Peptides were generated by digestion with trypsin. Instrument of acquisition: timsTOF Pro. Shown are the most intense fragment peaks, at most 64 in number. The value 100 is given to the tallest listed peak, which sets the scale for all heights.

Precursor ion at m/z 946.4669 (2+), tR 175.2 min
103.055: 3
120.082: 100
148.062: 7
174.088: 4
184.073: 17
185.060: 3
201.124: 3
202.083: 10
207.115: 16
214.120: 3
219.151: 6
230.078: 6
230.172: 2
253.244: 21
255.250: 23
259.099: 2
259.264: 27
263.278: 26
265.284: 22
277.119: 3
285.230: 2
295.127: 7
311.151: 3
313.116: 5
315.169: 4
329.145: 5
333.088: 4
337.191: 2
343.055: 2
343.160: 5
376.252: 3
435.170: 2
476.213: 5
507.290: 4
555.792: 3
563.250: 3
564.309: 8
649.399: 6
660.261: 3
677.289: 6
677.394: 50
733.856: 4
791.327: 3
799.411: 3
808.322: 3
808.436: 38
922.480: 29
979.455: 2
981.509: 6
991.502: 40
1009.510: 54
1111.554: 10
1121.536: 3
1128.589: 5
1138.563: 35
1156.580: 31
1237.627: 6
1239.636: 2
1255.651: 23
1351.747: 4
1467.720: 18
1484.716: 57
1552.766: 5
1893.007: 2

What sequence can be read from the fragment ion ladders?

Charge 2+ and m/z 946.4669 put the neutral mass of the precursor at 1890.919 Da.

b ions, from the N-terminus, starting at a proton (1.007):
b1 376.252: +375.245 = A with the terminal +304.21
b2 507.290: +131.038 = M
b3 564.309: +57.019 = G
b4 677.394: +113.085 = L/I
b5 808.436: +131.042 = M
b6 922.480: +114.044 = N
b7 1009.510: +87.030 = S
b8 1156.580: +147.070 = F
b9 1255.651: +99.071 = V
b11 1484.716: +229.065 = a gap that could be D + N
Last b -> MH+ - H2O (whole peptide): 389.20 = residues not identified by this step

These singly charged ions give only part of the sequence: [TMTpro]-AMGLMNSFV[gap 229.065][gap 389.20]. I and L are not distinguished.

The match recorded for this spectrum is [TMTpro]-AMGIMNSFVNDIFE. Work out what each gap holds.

ND accounts for the 229.065 gap (calc. 229.070).
IFE accounts for the 389.20 gap (calc. 389.195).
Its calculated mass is 1890.918 Da, and the precursor gives 1890.919.

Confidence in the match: very strong, 99%
Assigned peaks: 120.08 -> imm F, 1484.72 -> b11, 1009.51 -> b7, 677.39 -> b4, 991.50 -> b7-H2O, 808.44 -> b5, 1138.56 -> b8-H2O, 1156.58 -> b8, 922.48 -> b6, 1255.65 -> b9, 184.07 -> NS-H2O internal, 202.08 -> NS internal, 564.31 -> b3, 295.13 -> y2, 148.06 -> y1, 1237.63 -> b9-H2O, 230.08 -> ND internal, 981.51 -> a7, 649.40 -> a4, 1128.59 -> a8, 476.21 -> FVND internal, 329.15 -> VND internal, 343.16 -> NDI internal, 507.29 -> b2, 174.09 -> NS-CO internal, 376.25 -> b1, 214.12 -> VN internal, 277.12 -> y2-H2O